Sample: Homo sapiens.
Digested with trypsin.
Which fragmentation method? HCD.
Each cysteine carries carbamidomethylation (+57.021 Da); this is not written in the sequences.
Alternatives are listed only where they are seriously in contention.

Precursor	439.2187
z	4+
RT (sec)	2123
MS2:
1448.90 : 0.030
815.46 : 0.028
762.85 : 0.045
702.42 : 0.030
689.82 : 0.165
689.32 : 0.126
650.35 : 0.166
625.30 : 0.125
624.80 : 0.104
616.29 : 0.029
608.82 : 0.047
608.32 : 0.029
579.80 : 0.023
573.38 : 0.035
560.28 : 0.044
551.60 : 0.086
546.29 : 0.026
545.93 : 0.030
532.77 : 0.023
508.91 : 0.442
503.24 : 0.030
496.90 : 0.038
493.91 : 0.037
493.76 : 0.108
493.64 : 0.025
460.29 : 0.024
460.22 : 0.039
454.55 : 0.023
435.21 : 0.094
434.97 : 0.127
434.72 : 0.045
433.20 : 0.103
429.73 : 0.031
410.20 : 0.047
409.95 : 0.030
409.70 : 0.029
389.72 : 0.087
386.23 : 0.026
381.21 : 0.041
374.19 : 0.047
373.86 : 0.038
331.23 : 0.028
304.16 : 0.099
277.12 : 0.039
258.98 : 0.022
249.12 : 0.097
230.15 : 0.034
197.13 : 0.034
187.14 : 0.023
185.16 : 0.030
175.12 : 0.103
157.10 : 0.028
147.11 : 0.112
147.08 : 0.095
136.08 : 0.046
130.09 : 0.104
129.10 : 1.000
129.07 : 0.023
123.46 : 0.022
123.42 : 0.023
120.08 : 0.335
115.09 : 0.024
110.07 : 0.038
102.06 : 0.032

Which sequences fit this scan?
TKFEECRKEIEER (99%)

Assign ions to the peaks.
  508.91 y11³⁺
  120.08 imm. F
  689.82 y10²⁺ isotope
  434.97 precursor-NH3⁴⁺
  689.32 y10²⁺
  625.30 y9²⁺ isotope
  624.80 y9²⁺
  433.20 y3
  175.12 y1
  304.16 y2
  435.21 precursor-NH3⁴⁺ isotope
  551.60 y12³⁺
  374.19 y8³⁺ isotope
  434.72 precursor-H2O⁴⁺
  762.85 y11²⁺
  560.28 y8²⁺
  373.86 y8³⁺
  230.15 b2
  102.06 imm. E
  616.29 y9-NH3²⁺
  546.29 y4